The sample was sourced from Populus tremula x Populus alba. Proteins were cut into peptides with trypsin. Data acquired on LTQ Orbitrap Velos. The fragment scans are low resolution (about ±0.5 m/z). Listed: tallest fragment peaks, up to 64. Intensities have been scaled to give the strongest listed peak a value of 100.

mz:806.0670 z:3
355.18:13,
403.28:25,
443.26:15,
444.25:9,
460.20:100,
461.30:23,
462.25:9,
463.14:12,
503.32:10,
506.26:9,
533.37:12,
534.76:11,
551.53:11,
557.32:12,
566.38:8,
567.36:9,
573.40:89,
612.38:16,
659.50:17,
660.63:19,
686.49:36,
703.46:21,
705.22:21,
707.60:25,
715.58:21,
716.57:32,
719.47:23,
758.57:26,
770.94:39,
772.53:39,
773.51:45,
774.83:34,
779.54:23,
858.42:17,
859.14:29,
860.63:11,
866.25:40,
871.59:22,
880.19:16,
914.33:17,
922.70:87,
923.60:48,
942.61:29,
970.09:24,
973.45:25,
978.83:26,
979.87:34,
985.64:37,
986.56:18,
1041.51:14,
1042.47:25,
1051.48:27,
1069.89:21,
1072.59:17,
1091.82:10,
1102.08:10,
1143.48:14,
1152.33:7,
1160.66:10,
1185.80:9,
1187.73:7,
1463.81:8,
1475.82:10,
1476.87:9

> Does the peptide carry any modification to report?
Yes. Mods: carbamidomethylation on C11.

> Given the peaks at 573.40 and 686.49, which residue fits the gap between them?
The two peaks differ by 113.09; this matches leucine or isoleucine (L/I), residue mass 113.08.

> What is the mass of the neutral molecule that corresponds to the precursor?
Take the m/z, subtract 1.00728, multiply what remains by 3, and you get 2415.179 Da.

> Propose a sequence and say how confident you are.
DTVSQQINVTC[+57.0215]EVQQLLGNNR
Est. probability: 0.98
Alternative assignments: none

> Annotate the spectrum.
- 460.20: y4+
- 573.40: y5+
- 922.70: b16++
- 866.25: b15++
- 772.53: b7+
- 985.64: b9+
- 686.49: y6+
- 716.57: y12++
- 942.61: y8+
- 1051.48: y18++
- 403.28: y3+ or b4+
- 707.60: y12-H2O++
- 970.09: b17-H2O++
- 461.30: y4+ 13C
- 986.56: b9+ 13C
- 659.50: b6+
- 443.26: y4-NH3+
- 503.32: a5+
- 1091.82: y19-H2O++

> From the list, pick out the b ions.
b6, b7, b9, b15 and b16.

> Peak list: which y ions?
y4, y5, y6, y8, y12 and y18.

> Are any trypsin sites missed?
None present.

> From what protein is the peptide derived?
ATP synthase subunit beta, chloroplastic (atpB, A4GYR7, Populus trichocarpa), residues 53 to 73 (other genes whose proteins hold it: 4).